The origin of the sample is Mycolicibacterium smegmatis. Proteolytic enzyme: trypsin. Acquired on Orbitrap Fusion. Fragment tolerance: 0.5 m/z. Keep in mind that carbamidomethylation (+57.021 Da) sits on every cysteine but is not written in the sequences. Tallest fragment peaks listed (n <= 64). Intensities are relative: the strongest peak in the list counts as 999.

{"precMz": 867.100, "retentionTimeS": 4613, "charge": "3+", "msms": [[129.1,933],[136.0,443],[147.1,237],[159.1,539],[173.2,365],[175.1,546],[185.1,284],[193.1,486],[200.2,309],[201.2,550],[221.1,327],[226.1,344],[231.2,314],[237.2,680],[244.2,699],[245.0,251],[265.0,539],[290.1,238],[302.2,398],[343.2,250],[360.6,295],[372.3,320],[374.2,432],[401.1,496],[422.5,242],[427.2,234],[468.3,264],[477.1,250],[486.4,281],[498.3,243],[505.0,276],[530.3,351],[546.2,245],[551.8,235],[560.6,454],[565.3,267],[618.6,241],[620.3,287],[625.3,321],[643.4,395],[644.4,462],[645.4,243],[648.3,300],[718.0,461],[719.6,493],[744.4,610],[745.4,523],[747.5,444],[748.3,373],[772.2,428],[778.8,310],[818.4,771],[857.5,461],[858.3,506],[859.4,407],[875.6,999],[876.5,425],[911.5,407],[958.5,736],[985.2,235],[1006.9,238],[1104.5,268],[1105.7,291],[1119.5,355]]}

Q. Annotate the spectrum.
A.
ion	m/z
b8	875.6
b7	818.4
y9	958.5
y2	244.2
y7	744.4
y8	857.5
b6	747.5
b6++ or b3-NH3	374.2
b8 M+1	876.5
y6	643.4
b10	1119.5
y2-H2O	226.1
y3	372.3
b5	648.3
y10 or b20-H2O++	1105.7
a5	620.3
y17+++	618.6
y1	147.1

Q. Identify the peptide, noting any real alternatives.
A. SFREQVAGPFEMDFTLTEAAKPK
Conf.: secure
Other contenders: none in contention